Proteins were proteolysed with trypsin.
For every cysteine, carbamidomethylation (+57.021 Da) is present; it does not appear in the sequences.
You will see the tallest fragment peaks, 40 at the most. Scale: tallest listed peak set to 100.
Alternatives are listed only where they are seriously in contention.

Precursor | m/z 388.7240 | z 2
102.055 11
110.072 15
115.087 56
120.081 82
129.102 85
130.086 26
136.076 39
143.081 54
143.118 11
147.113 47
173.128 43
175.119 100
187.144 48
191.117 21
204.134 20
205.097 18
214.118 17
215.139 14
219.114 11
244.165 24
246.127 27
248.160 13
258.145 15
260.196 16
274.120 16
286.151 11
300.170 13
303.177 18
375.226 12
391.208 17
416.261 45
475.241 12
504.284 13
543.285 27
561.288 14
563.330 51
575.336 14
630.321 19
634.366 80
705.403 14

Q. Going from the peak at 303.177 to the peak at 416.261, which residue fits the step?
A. The gap equals 113.084 and corresponds to leucine or isoleucine (L/I), which has a residue mass of 113.084.

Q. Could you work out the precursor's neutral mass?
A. Result 775.433 Da; calc: (m/z − 1.00728) × 2.

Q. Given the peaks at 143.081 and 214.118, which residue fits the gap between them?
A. They sit 71.037 apart, and that matches alanine (A) (residue mass 71.037).

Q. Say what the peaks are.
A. 175.119 [y1], 120.081 [Imm-F], 634.366 [y5], 115.087 [a2], 143.081 [b2], 563.330 [y4], 416.261 [y3], 191.117 [int(AF-CO)], 303.177 [y2], 214.118 [b3], 705.403 [y6], 286.151 [y2-NH3], 219.114 [int(AF)]

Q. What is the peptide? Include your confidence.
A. {"AAAFIQR": "99%"}